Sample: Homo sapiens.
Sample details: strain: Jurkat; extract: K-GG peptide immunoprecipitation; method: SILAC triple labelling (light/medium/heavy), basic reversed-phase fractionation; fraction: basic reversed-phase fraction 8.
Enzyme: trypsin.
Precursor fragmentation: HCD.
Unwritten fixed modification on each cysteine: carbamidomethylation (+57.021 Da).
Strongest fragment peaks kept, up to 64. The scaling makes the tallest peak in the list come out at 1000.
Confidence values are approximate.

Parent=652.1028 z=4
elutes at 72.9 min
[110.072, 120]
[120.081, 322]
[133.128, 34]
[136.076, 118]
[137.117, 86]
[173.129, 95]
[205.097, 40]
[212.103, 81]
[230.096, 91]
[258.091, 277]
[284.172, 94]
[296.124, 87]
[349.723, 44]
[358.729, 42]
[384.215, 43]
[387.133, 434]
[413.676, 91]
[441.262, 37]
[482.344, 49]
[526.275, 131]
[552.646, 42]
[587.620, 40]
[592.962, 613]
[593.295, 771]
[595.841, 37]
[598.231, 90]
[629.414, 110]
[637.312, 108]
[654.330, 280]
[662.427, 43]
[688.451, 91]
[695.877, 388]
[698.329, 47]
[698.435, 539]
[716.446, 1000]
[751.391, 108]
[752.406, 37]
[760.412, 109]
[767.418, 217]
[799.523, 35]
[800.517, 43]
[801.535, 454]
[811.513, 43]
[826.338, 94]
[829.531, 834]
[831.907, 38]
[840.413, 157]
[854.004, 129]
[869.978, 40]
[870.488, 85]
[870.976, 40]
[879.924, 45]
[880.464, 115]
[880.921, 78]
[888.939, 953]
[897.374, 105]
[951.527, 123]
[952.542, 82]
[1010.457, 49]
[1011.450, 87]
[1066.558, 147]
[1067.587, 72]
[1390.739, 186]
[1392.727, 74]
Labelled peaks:
- y2, 284.172
- y4, 526.275
- y5, 654.330
- y6, 767.418
- y6++, 384.215
- y8, 951.527
- y9, 1066.558
- y12, 1390.739
- y12++, 695.877
- y14++, 840.413
- y15++, 888.939
- y15+++, 592.962
- b4, 482.344
- b5, 629.414
- b6, 716.446
- b6++, 358.729
- b7, 829.531
- y5-NH3, 637.312
- y13-H2O++, 751.391
- y14-NH3++, 831.907
- y15-H2O++, 879.924
- b6-H2O, 698.435
- b6-H2O++, 349.723
- b7-H2O, 811.513
- a6, 688.451
- a7, 801.535
- int. PN, 212.103
- int. PC-CO, 230.096
- int. PC, 258.091
- int. PCE, 387.133
- int. PCEPN, 598.231
- H immonium, 110.072
- F immonium, 120.081
- y15+++ iso1, 593.295
Best candidate: IRVIFSIPCEPNLDALIQNQHK 0.99
Calculated monoisotopic mass: 2604.3846 Da | Precursor mass error: -1.0 ppm | Backbone bonds with an ion: 12 of 21 | Protein: 5'-3' exoribonuclease 1 (XRN1, Q8IZH2) | Taxon: Homo sapiens | Measured neutral mass: 2604.382 Da | Residues the ladder does not order: I1-I4, C9-E10, P11-L13, A15-L16, N19-Q20, H21-K22